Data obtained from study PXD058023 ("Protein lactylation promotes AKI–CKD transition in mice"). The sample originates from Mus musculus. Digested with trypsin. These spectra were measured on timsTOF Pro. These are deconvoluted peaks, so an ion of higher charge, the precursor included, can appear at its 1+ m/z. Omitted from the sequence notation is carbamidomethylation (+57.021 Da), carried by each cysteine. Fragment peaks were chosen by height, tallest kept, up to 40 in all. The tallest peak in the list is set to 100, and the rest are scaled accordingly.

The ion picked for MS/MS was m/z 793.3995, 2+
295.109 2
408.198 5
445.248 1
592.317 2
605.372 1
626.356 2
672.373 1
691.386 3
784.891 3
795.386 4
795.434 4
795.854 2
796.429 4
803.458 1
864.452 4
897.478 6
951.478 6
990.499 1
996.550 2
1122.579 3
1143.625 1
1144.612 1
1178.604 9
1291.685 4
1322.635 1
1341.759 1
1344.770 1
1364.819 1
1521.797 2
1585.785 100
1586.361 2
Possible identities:
* M[+15.9949]FIGGLSWDTTK[+86.0368]K (prob. 0.35)
* M[+15.9949]FIGGLSWDTTKK[+86.0368] (prob. 0.05)
Fragment assignments for the leading candidate: 864.452 [y6], 951.478 [y7], 1178.604 [y10], 1291.685 [y11], 295.109 [b2], 408.198 [b3], 784.891 [precursor-NH3 2+], 1585.785 [precursor]